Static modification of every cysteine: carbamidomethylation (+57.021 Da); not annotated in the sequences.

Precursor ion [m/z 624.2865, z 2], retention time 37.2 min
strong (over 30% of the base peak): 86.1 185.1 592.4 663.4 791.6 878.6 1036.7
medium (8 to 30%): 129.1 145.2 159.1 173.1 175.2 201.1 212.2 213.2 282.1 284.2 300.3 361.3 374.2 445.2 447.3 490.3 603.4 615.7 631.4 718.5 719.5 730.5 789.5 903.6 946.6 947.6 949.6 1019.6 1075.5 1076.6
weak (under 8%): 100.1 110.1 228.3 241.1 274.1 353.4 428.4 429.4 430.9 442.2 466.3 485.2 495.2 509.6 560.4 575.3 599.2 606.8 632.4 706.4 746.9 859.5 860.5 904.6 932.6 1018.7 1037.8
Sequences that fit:
1. ATGDNADLEWR - 99%
Elemental formula: C52H78N16O20
Precursor error: +0.5 ppm
Explained intensity: 27%
Cleavages seen: 9 of 10
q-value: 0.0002
Taxon: Toxoplasma gondii
Order taken from the database: A1-T2
Peak annotations: y1 = 175.2, y2 = 361.3, y3 = 490.3, y4 = 603.4, y5 = 718.5, y6 = 789.5, y7 = 903.6, y8 = 1018.7, y9 = 1075.5, b2 = 173.1, b3-18 = 212.2, b3-17 = 213.2, b5-17 = 442.2, a2 = 145.2, a9 = 859.5, precursor-18^2 = 615.7, imm(L/I) = 86.1, imm(W) = 159.1, y5 13C = 719.5, y9 13C = 1076.6

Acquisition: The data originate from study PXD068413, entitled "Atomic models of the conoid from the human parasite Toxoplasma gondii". Organism of origin: Toxoplasma gondii. Cryo-EM structures of the Toxoplasma gondii conoid complexes were determined and conoid proteins identified. Proteomics of isolated conoid preparations (gel-separated, pooled sections) supported protein identification; a single run is deposited. Digestion protease: trypsin. Analysis was carried out on Orbitrap Eclipse. Fragment m/z values are accurate only to about 0.5.